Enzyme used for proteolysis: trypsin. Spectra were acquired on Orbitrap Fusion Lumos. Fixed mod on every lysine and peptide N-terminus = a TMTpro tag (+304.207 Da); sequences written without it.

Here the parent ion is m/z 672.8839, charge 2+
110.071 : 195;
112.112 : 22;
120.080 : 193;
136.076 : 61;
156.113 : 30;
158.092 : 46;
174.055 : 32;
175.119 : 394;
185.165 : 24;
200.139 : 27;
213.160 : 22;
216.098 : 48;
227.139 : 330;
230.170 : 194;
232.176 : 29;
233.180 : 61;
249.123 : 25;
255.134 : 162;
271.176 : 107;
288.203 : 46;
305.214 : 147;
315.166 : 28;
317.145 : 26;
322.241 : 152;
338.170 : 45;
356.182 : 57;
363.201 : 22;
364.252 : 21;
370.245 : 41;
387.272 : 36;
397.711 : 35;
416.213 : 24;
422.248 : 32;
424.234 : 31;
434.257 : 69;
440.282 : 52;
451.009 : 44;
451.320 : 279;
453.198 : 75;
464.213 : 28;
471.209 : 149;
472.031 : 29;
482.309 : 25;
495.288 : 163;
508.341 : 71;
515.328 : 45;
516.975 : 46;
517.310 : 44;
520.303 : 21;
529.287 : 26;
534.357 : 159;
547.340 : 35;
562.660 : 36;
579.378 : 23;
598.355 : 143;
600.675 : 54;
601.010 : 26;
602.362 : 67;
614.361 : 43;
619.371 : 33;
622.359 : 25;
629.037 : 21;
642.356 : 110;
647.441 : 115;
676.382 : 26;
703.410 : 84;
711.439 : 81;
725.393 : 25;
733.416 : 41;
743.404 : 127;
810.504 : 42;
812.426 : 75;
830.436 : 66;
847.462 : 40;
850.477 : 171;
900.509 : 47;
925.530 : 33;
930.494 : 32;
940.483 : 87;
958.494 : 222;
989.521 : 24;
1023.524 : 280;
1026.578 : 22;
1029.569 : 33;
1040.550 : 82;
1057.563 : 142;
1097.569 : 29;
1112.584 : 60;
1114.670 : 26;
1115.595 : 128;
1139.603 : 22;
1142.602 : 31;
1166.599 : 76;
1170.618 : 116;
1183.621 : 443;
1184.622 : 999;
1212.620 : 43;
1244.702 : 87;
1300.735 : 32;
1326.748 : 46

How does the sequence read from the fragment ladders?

With a charge of 2+, the precursor at m/z 672.8839 amounts to 1343.753 Da as a neutral molecule.

y-ion ladder, read starting at the C-terminus, from H2O plus a proton (19.018):
y1 175.119: +156.101 = R
y2 288.203: +113.084 = L/I
y3 387.272: +99.069 = V
y4 515.328: +128.056 = Q
y5 602.362: +87.034 = S
y6 703.410: +101.048 = T
y7 850.477: +147.067 = F
From the end of the y ladder to the whole peptide (MH+): 494.28 = W(+3.99) with the terminal +304.21

Starting from a proton (1.007), the b series reads from the N-terminus:
b1 495.288: +494.281 = W(+3.99) with the terminal +304.21
b2 642.356: +147.068 = F
b3 743.404: +101.048 = T
b4 830.436: +87.032 = S
b5 958.494: +128.058 = Q
b6 1057.563: +99.069 = V
From the last b ion to the whole peptide (MH+ - H2O): 269.19 = perhaps L/I + R (order unknown)

W[Trp->Kynurenin]FTSQVIR is the matched peptide, and its calculated mass is 1343.752 Da. The ladders do not distinguish L from I.

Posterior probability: 90%
What each peak is:
120.08  Imm-F
158.09  y1-NH3
175.12  y1
271.18  y2-NH3
288.20  y2
305.21  cleaved tag
315.17  internal SQV
317.15  internal TSQ
370.25  y3-NH3
387.27  y3
416.21  internal TSQV
464.21  internal FTSQ
495.29  b1
515.33  y4
602.36  y5
614.36  a2
642.36  b2
703.41  y6
725.39  b3-H2O
743.40  b3
812.43  b4-H2O
830.44  b4
850.48  y7
930.49  a5
940.48  b5-H2O
958.49  b5
1029.57  a6
1057.56  b6